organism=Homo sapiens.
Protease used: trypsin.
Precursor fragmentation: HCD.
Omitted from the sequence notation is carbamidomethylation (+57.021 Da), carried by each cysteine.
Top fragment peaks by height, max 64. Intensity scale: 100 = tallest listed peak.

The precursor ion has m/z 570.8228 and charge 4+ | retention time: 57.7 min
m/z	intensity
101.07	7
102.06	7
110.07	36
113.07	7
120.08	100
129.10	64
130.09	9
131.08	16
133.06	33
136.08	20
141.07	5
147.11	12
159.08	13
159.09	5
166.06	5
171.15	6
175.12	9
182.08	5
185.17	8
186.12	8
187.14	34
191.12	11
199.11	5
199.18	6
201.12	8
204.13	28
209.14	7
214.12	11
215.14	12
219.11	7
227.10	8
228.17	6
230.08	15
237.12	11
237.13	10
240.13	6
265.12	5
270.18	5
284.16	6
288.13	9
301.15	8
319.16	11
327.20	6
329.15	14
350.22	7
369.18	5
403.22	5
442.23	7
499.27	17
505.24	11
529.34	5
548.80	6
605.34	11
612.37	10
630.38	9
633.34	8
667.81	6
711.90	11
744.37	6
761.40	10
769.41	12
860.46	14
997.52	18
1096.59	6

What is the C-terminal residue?
K = lysine.

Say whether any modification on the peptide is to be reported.
No, none.

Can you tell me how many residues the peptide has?
Residue count: 21.

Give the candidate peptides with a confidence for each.
VKSTITLDGGVLVHVQKWDGK (confidence 99%)

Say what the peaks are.
101.07 [immonium Q], 110.07 [immonium H], 129.10 [y1-H2O], 130.09 [y1-NH3], 147.11 [y1], 159.09 [immonium W], 186.12 [y2-H2O], 204.13 [y2], 214.12 [internal GGV], 228.17 [b2], 230.08 [internal DGG], 270.18 [internal GVL], 301.15 [y3-H2O], 319.16 [y3], 327.20 [internal GGVL], 329.15 [internal DGGV], 350.22 [internal LVH], 403.22 [internal STIT], 499.27 [y8++], 505.24 [y4], 529.34 [b5], 548.80 [y9++], 605.34 [y10++], 612.37 [b6-H2O], 630.38 [b6], 633.34 [y5], 711.90 [y13++], 744.37 [y6-NH3], 761.40 [y6], 769.41 [y14++], 860.46 [y7], 997.52 [y8], 1096.59 [y9]